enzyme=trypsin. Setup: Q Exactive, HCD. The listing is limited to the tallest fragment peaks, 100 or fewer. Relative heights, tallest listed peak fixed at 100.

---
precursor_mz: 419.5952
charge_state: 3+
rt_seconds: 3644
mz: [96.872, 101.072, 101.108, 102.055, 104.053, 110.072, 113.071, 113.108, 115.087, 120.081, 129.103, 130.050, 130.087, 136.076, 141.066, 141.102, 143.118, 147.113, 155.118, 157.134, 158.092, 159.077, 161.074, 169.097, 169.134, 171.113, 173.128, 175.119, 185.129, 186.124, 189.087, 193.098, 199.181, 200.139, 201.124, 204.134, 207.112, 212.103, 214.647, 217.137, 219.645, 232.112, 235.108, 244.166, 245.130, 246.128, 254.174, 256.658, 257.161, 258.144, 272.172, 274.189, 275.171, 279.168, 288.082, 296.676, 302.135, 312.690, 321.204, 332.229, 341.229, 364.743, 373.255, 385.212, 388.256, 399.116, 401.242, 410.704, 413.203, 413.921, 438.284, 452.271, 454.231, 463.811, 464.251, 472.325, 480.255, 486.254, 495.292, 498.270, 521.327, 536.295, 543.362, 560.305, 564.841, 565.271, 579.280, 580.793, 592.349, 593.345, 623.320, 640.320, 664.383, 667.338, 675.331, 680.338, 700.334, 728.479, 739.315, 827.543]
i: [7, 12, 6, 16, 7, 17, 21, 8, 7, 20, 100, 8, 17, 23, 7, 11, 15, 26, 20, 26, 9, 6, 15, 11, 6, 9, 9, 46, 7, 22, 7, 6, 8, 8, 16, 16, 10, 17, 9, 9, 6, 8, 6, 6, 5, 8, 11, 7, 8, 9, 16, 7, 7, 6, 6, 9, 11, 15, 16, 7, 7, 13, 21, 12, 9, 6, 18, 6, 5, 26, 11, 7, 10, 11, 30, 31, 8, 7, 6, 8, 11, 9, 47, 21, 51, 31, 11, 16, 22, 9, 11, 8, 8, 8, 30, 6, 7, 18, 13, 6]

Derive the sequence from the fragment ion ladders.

With m/z 419.5952 and charge 3+, the precursor has a neutral mass of 1255.764 Da.

y series read C-terminus first; origin at water plus a proton (19.018):
y1 175.119: +156.101 = R
y2 274.189: +99.070 = V
y3 373.255: +99.066 = V
y4 472.325: +99.070 = V
y5 543.362: +71.037 = A
y6 728.479: +185.117 = K(+57.02)
y7 827.543: +99.064 = V
Between the last y ion and the whole peptide (MH+): 429.23 = a gap that this step does not resolve

Reading, N- to C-terminus: [gap 429.23]VK(+57.02)AVVVR (unresolved stretches are given as masses).

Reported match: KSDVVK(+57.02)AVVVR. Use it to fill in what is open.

KSDV weighs 429.222, for the gap of 429.23.
Whole peptide: calculated 1255.761 Da, measured 1255.764.

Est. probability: 90%
Fragment ions: y1 175.12; y2 274.19; y3 373.26; y4 472.33; y5 543.36; y6 728.48; y6²⁺ 364.74; y7 827.54; y8²⁺ 463.81; y9²⁺ 521.33; y10²⁺ 564.84; y1-NH3 158.09; y2-NH3 257.16; b4-NH3 413.20; a1 101.11; parent-NH3³⁺ 413.92; SDV internal 302.14